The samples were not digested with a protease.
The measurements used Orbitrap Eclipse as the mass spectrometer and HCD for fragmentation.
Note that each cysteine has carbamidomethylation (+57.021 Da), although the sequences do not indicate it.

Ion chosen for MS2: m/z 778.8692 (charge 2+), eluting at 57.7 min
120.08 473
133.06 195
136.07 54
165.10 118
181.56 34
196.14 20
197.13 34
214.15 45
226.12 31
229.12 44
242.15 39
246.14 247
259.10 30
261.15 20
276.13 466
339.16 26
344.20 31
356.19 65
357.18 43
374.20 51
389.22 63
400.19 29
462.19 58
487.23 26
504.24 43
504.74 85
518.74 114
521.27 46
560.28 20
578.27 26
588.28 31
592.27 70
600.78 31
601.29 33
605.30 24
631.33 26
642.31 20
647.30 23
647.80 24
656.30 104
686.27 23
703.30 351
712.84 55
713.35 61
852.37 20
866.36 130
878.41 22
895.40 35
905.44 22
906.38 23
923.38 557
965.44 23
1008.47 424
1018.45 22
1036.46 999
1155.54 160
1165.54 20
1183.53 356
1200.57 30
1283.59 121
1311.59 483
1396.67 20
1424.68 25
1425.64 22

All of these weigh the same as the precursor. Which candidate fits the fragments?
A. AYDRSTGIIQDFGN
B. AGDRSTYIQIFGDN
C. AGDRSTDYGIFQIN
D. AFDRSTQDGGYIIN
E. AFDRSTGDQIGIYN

AGDRSTDYGIFQIN, option C.

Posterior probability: 99%
Matched peaks:
- 133.06: y1
- 246.14: y2
- 374.20: y3
- 521.27: y4
- 400.19: b4
- 487.23: b5
- 588.28: b6
- 703.30: b7
- 866.36: b8
- 923.38: b9
- 462.19: b9^2
- 1036.46: b10
- 518.74: b10^2
- 1183.53: b11
- 592.27: b11^2
- 1311.59: b12
- 656.30: b12^2
- 1424.68: b13
- 712.84: b13^2
- 229.12: y2-NH3
- 356.19: y3-H2O
- 357.18: y3-NH3
- 504.24: y4-NH3
- 686.27: b7-NH3
- 1018.45: b10-H2O
- 1165.54: b11-H2O
- 647.30: b12-H2O^2
- 560.28: a6
- 1008.47: a10
- 1155.54: a11
- 1283.59: a12
- 214.15: internal QI-CO
- 242.15: internal QI
- 276.13: internal FQ
- 389.22: internal IFQ
- 120.08: immonium F
- 136.07: immonium Y
- 647.80: b12-H2O^2 13C
- 713.35: b13^2 13C